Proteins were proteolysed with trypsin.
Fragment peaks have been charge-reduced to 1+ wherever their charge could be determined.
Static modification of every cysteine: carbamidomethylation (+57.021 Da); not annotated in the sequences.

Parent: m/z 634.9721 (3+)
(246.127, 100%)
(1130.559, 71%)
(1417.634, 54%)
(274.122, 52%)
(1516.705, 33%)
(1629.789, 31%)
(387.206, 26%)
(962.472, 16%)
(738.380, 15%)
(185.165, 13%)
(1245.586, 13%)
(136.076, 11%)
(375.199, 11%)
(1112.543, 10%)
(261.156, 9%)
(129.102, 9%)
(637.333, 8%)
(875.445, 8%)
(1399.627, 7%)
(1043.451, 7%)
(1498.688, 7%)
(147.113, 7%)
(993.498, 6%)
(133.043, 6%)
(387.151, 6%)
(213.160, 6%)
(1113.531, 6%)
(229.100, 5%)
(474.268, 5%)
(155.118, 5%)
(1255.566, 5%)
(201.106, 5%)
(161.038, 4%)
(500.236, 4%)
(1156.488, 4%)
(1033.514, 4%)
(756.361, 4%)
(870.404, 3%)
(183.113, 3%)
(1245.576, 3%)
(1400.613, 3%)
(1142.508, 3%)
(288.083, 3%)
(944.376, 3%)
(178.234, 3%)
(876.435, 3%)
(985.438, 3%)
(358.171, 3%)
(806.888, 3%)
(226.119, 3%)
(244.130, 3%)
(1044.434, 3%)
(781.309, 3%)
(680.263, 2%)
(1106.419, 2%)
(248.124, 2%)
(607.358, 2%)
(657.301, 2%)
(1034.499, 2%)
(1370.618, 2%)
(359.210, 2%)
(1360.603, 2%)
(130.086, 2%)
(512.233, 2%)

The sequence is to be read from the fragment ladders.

Precursor: m/z 634.9721; charge: 3+; neutral mass: 1901.894 Da.

y series, C-terminal end first, starting from the mass of water plus a proton (19.018):
y1 147.113: +128.095 = K
y2 261.156: +114.043 = N
y3 375.199: +114.043 = N
y4 474.268: +99.069 = V
y5 637.333: +163.065 = Y
y6 738.380: +101.047 = T
y7 875.445: +137.065 = H
y8 962.472: +87.027 = S
y9 1033.514: +71.042 = A
y10 1130.559: +97.045 = P
y11 1245.586: +115.027 = D
y12 1360.603: +115.017 = D
y13 1417.634: +57.031 = G
y14 1516.705: +99.071 = V
y15 1629.789: +113.084 = L/I
Final y -> MH+: 273.11 = possibly C(+57.02) + L/I, or S + W (order not shown)

In the b series, reading runs from the N-terminus and begins at a proton (1.007):
b2 274.122: +273.115 = possibly C(+57.02) + L/I, or S + W (order not shown)
b3 387.206: +113.084 = L/I
b? 870.404: +483.198 = an unresolved gap

That gives [273.115]LVGDDPASHTYVNNK; these steps do not settle the rest. L = Leu or Ile.

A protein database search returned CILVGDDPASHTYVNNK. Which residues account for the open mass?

The gap of 273.115 is C[Carbamidomethyl]I, calculated 273.115.
Peptide mass: 1901.894 Da (calculated).

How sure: almost certain
Fragment matches: 246.127 is a2 | 1130.559 is y10 | 1417.634 is y13 | 274.122 is b2 | 1516.705 is y14 | 1629.789 is y15 | 387.206 is b3 | 962.472 is y8 | 738.380 is y6 | 185.165 is LV-CO internal | 1245.586 is y11 | 136.076 is immonium Y | 375.199 is y3 | 1112.543 is y10-H2O | 261.156 is y2 | 129.102 is y1-H2O | 637.333 is y5 | 875.445 is y7 | 1399.627 is y13-H2O | 1498.688 is y14-H2O | 147.113 is y1 | 133.043 is a1 | 387.151 is VGDD internal | 213.160 is LV internal | 1113.531 is y10-NH3 | 474.268 is y4 | 1033.514 is y9 | 870.404 is b8 | 1400.613 is y13-NH3 | 288.083 is GDD internal | 358.171 is y3-NH3 | 806.888 is y15-NH3++ | 244.130 is y2-NH3 | 657.301 is PASHTY internal | 359.210 is a3 | 1360.603 is y12 | 130.086 is y1-NH3